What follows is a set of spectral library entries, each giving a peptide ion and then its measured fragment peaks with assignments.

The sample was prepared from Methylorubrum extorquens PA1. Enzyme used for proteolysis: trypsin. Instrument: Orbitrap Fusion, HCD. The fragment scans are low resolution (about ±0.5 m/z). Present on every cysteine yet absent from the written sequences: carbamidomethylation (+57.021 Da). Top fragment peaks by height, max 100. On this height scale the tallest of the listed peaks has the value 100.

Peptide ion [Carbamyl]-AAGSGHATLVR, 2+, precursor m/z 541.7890
110.28 <5>, 115.23 <10> (b1)
120.23 <4>, 129.23 <13>
130.21 <6>, 143.11 <4>
175.10 <18> (y1), 186.09 <18> (b2)
187.04 <6>, 215.52 <4>
226.13 <6>, 229.20 <4>
243.03 <13> (b3), 244.19 <6>
255.05 <9>, 272.07 <7>
274.20 <11> (y2), 288.21 <4>
290.20 <6>, 311.30 <4>
348.82 <20> (y6++ or b8++), 369.21 <5>
370.55 <5>, 377.21 <18> (y7++)
377.98 <4>, 382.19 <4>
385.90 <4>, 406.49 <7>
410.30 <5>, 411.58 <9>
413.21 <7>, 417.77 <6>
420.73 <29> (y8++), 428.16 <5>
431.35 <6>, 440.37 <8> (y9-H2O++)
441.22 <8>, 446.17 <6>
449.32 <56> (y9++), 453.36 <9>
461.91 <5>, 463.00 <6>
464.08 <6>, 466.42 <5>
469.59 <11>, 470.21 <8>
472.61 <4>, 473.71 <4>
476.04 <13>, 479.41 <8>
481.25 <6>, 484.77 <64> (y10++)
485.46 <5>, 488.35 <23> (y4)
489.22 <7> (y4 13C), 494.38 <4>
496.48 <5>, 498.27 <11>
502.49 <4>, 506.50 <5>
508.34 <5>, 511.27 <20>
515.50 <5>, 520.35 <100>
521.38 <16>, 524.21 <17> (b6)
525.39 <9>, 532.51 <7>
533.21 <15>, 533.83 <4>
535.30 <4>, 535.91 <5>
552.49 <4>, 558.40 <5>
559.41 <40> (y5), 560.61 <15>
562.30 <7>, 569.76 <4>
582.34 <4>, 590.57 <4>
629.23 <5>, 666.52 <6>
696.49 <15> (y6), 697.57 <8> (y6 13C)
698.62 <4>, 718.33 <4>
721.20 <4>, 724.30 <4>
753.54 <24> (y7), 770.62 <4>
791.54 <7>, 797.99 <5>
799.42 <5>, 810.28 <6>
840.55 <8> (y8), 865.87 <10>
897.67 <19> (y9), 898.54 <7> (y9 13C)
968.64 <8> (y10), 1018.42 <4>
ID confidence: fairly high, 90%

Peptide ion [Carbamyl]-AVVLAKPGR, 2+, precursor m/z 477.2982
115.09 <5> (b1), 129.20 <8>
142.28 <2>, 143.19 <5>
157.17 <2> (y1-H2O), 171.10 <5>
175.20 <9> (y1), 185.24 <6>
186.18 <5>, 199.06 <2>
200.20 <7>, 213.20 <8>
214.14 <89> (b2), 215.15 <7>
231.06 <2>, 232.22 <1>
235.18 <2>, 264.74 <5> (y5++)
268.28 <2>, 269.24 <3>
270.19 <5>, 284.34 <3>
285.13 <7> (a3), 312.15 <6> (y3-NH3)
313.06 <70> (b3), 314.13 <4>
321.22 <30> (y6++), 329.17 <33> (y3)
330.31 <4>, 355.06 <2>
361.04 <1>, 366.34 <4>
367.24 <1>, 370.71 <48> (y7++)
374.20 <1>, 379.20 <2>
409.09 <2>, 412.38 <2>
420.27 <13> (y8++), 420.98 <5>
425.35 <1>, 426.25 <23> (b4)
427.67 <1>, 439.49 <1>
440.40 <2>, 455.71 <22>
456.37 <4>, 457.27 <34> (y4)
458.17 <3> (y4 13C), 459.10 <2>
467.98 <2>, 468.87 <11>
482.28 <1>, 484.29 <4>
485.01 <2>, 497.27 <1>
511.52 <4>, 526.30 <2>
528.36 <91> (y5), 529.33 <16> (y5 13C)
541.24 <1>, 563.88 <3>
581.25 <2>, 607.57 <3>
623.42 <1>, 629.72 <1>
641.50 <100> (y6), 642.41 <29> (y6 13C)
651.57 <2>, 667.35 <1>
668.51 <1>, 671.40 <3>
722.87 <2>, 738.70 <1>
740.48 <35> (y7), 741.47 <7> (y7 13C)
839.68 <3> (y8)
ID confidence: fairly high, 90%